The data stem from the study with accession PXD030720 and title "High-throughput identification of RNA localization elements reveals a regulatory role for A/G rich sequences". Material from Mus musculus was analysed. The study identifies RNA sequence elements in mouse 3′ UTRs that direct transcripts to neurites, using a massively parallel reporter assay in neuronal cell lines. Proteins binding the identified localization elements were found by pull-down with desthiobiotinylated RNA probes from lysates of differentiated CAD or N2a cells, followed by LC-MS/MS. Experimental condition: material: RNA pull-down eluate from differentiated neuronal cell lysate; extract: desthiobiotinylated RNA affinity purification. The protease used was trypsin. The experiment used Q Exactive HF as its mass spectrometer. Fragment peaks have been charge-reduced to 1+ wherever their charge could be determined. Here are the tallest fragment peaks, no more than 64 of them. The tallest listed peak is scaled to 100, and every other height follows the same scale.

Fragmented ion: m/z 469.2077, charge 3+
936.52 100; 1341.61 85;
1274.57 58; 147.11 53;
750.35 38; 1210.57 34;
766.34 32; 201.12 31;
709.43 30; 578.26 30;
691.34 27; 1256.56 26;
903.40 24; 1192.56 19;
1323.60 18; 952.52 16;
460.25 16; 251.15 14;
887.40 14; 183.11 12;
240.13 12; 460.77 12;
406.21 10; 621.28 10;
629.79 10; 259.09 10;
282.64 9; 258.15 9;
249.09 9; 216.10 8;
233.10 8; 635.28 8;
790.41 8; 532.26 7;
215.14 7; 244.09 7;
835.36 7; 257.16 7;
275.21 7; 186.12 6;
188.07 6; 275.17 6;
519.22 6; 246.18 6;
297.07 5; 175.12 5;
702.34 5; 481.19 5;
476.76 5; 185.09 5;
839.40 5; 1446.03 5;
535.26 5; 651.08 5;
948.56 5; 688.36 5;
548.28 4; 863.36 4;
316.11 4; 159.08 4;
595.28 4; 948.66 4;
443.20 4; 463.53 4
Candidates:
* M(ox)EELHSQEMQK: 98%
Molecular formula: C56H92N16O22S2
Precursor error: -0.1 ppm
Explained intensity: 18%
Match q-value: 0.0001
Species: Mus musculus
Assigned peaks:
- 147.11: y1+
- 249.09: a2+
- 257.16: y2-H2O+
- 258.15: y2-NH3+
- 275.17: y2+
- 406.21: y3+
- 463.53: p-NH3+++
- 535.26: y4+
- 621.28: y10-NH3++
- 629.79: y10++
- 750.35: y6+
- 887.40: y7+